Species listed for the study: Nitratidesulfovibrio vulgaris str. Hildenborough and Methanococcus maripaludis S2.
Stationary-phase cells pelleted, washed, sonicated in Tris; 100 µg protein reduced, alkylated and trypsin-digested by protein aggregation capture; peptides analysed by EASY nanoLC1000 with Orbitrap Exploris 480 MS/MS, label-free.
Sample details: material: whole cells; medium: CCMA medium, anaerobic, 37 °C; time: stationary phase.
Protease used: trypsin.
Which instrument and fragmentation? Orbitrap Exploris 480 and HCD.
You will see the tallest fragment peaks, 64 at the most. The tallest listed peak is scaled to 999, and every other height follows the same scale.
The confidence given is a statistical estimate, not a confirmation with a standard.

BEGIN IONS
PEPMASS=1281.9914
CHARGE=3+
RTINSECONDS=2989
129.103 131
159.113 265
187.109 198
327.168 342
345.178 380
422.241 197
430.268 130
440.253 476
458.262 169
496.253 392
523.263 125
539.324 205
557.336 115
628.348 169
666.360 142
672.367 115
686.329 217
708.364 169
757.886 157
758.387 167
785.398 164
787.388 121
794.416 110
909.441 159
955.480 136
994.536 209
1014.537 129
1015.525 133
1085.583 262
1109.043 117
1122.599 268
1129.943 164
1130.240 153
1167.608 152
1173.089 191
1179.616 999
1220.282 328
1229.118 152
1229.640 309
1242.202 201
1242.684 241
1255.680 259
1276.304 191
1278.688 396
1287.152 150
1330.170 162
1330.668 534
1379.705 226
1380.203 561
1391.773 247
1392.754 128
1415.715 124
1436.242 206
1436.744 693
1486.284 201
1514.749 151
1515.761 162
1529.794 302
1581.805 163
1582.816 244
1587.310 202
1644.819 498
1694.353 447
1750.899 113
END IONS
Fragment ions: a2 at 159.113, b2 at 187.109, b4-H2O at 327.168, b4 at 345.178, a5 at 430.268, b5-H2O at 440.253, b5 at 458.262, y5 at 523.263, b6-H2O at 539.324, b6 at 557.336, y12^2 at 628.348, b7 at 672.367, y6 at 686.329, y15^2 at 757.886, y15^2+i at 758.387, y7 at 785.398, b8 at 787.388, y18^2 at 909.441, b10-H2O at 955.480, y9 at 1014.537, y20^2 at 1015.525, y10 at 1085.583, b12-H2O at 1167.608, y24^2 at 1229.118, y12 at 1255.680, precursor-NH3^3 at 1276.304, y26^2 at 1330.170, y27^2 at 1379.705, b28^2 at 1380.203, b29^2 at 1415.715, y28^2 at 1436.242, y15 at 1514.749, y15+i at 1515.761
Peptide: SVGTIVDDSVIVSDIKADLVGMDGSDGLATKVYSFGGR
Confidence: 0.90
PTMs: none
Precursor mass error: +7.2 ppm
Bonds covered: 19 of 37
Species: Nitratidesulfovibrio vulgaris
Another precursor seems to contribute: ILYGGSVKPDNAAELLSLDNVDGLLVGGASLQAVSFSR [z=3] - y4 at 496.253, y6 at 666.360, y7 at 794.416, y9 at 994.536, y11 at 1122.599, y12 at 1179.616, y13 at 1278.688, y14 at 1391.773